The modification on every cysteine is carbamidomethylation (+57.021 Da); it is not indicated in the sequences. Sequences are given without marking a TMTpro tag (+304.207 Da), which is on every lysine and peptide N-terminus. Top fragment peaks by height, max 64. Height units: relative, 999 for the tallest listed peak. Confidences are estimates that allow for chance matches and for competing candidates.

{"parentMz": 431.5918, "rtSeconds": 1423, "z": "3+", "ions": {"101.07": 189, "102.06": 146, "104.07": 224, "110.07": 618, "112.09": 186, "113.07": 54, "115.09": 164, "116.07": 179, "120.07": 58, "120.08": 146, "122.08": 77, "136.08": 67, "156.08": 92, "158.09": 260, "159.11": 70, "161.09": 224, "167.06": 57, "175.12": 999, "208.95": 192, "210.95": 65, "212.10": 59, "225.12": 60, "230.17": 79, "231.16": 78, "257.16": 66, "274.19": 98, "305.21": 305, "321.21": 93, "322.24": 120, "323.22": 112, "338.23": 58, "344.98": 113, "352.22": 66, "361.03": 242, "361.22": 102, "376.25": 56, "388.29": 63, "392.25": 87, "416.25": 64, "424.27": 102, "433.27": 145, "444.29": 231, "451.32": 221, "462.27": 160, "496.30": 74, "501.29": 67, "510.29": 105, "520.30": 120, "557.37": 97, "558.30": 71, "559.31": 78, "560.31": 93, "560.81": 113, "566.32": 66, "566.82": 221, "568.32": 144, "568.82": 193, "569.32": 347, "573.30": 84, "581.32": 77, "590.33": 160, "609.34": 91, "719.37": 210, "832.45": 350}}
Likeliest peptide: RLEQTSVR (confidence 0.99)
Chemical formula: C48[13C]7H98N16[15N]2O17; Precursor mass error: +0.2 ppm; Bonds covered: 7 of 7; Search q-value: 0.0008; Protein match: Protein CASC3 (CASC3, O15234); Location: 353-360; Order not shown by the fragments: none
Ion assignments:
m/z 101.07: immonium Q
m/z 102.06: immonium E
m/z 112.09: immonium R-NH3
m/z 158.09: y1-NH3
m/z 175.12: y1
m/z 231.16: b1^2
m/z 257.16: y2-NH3
m/z 274.19: y2
m/z 305.21: tag ion
m/z 352.22: b3^2
m/z 361.22: y3
m/z 416.25: b4^2
m/z 462.27: y4
m/z 501.29: b6-H2O^2
m/z 510.29: b6^2
m/z 557.37: b2-NH3
m/z 573.30: y5-NH3
m/z 590.33: y5
m/z 719.37: y6
m/z 832.45: y7

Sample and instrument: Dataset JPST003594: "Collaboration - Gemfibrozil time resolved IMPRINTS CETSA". The sample analysed here came from Homo sapiens. Digested with trypsin. MS2 spectra: HCD, acquired on Q Exactive.